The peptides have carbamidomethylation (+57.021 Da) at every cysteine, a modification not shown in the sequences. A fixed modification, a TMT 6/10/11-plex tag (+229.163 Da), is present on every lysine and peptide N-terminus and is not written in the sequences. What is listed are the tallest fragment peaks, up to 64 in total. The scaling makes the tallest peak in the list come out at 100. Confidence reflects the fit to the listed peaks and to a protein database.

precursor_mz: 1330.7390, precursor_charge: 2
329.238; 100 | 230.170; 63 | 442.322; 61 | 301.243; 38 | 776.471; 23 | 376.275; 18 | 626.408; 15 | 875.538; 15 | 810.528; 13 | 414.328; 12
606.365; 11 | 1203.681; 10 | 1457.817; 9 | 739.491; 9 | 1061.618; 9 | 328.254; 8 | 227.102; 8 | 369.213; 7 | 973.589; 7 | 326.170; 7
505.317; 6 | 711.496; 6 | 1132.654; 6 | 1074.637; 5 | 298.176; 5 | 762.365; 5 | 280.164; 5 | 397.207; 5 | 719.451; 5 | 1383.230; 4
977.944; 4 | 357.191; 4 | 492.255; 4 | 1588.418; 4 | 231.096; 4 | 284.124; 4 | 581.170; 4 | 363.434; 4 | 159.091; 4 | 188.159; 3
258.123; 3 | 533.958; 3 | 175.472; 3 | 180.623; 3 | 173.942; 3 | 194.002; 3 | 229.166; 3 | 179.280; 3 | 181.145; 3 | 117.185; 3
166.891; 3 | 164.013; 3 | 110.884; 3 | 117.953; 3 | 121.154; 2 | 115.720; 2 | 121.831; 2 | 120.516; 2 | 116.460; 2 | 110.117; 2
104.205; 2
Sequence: VIPSIAYTEPEVAWVGLTEK
Estimated confidence: probable
PTMs: only the fixed ones
Precursor error: -9.2 ppm
Share of listed intensity explained: 84%
Observed mass: 2659.463 Da
Peaks accounted for: W immonium = 159.091; internal EP = 227.102; intact tag = 230.170; internal TE = 231.096; internal AW = 258.123; internal IPS-H2O = 280.164; internal IPS = 298.176; a1 = 301.243; internal PEV = 326.170; b1 = 329.238; internal VAW = 357.191; internal PSIA = 369.213; y1 = 376.275; internal PEVA = 397.207; a2 = 414.328; b2 = 442.322; y2 = 505.317; y3 = 606.365; b4 = 626.408; a5 = 711.496; y4 = 719.451; b5 = 739.491; y5 = 776.471; b6 = 810.528; y6 = 875.538; b7 = 973.589; y7 = 1061.618; b8 = 1074.637; y8 = 1132.654; b9 = 1203.681; y11 = 1457.817

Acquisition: Enzyme used for proteolysis: trypsin. Data were collected on Orbitrap Fusion Lumos.